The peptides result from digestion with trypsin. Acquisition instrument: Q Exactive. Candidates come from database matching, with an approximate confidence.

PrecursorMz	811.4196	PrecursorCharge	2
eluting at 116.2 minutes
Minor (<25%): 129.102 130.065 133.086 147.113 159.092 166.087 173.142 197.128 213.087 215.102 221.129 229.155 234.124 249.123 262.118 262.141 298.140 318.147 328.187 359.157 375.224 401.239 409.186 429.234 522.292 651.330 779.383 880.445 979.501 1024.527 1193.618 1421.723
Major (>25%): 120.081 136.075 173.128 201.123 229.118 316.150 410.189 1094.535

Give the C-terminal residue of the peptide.
K (lysine).

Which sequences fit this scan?
TVDLVDVTQEFLDK - high

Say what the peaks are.
* 120.081 = imm. F
* 129.102 = y1-H2O
* 147.113 = y1
* 173.128 = a2
* 201.123 = b2
* 215.102 = int(VD)
* 229.118 = int(DL)
* 262.141 = y2
* 298.140 = b3-H2O
* 316.150 = b3
* 328.187 = int(VDL)
* 359.157 = int(TQE)
* 375.224 = y3
* 401.239 = a4
* 429.234 = b4
* 522.292 = y4
* 651.330 = y5
* 779.383 = y6
* 880.445 = y7
* 979.501 = y8
* 1094.535 = y9
* 1193.618 = y10
* 1421.723 = y12